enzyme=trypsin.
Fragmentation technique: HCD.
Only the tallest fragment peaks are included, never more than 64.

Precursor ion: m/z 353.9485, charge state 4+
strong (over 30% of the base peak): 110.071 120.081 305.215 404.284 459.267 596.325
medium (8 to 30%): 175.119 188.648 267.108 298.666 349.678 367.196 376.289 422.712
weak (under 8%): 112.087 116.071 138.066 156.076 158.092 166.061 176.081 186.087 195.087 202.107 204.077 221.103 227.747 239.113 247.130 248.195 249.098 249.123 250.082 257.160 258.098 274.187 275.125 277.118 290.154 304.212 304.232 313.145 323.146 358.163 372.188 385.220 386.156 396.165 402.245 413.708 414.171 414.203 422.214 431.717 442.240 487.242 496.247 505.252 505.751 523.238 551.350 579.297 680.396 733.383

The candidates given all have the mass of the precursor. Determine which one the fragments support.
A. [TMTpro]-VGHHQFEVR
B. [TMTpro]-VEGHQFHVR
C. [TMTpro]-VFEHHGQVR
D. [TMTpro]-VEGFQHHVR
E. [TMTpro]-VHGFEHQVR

Option C: [TMTpro]-VFEHHGQVR.

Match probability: 0.99
Assigned peaks: 120.081 -> immonium F; 110.071 -> immonium H; 596.325 -> y5; 305.215 -> intact tag; 459.267 -> y4; 404.284 -> b1; 298.666 -> y5²⁺; 367.196 -> y6²⁺; 376.289 -> a1; 175.119 -> y1; 267.108 -> internal EH; 422.712 -> y7-H2O²⁺; 249.098 -> internal EH-H2O; 733.383 -> y6; 249.123 -> internal FE-CO; 275.125 -> internal HH; 579.297 -> y5-NH3; 442.240 -> y4-NH3; 186.087 -> internal GQ; 274.187 -> y2; 158.092 -> y1-NH3; 385.220 -> y3-NH3; 551.350 -> b2; 257.160 -> y2-NH3; 505.252 -> y8²⁺; 247.130 -> internal HH-CO; 402.245 -> y3; 195.087 -> internal HG; 431.717 -> y7²⁺; 239.113 -> internal EH-CO; 422.214 -> internal HGQV; 323.146 -> internal HGQ; 112.087 -> immonium R-NH3; 496.247 -> y8-H2O²⁺; 290.154 -> y5-NH3²⁺; 680.396 -> b3; 277.118 -> internal FE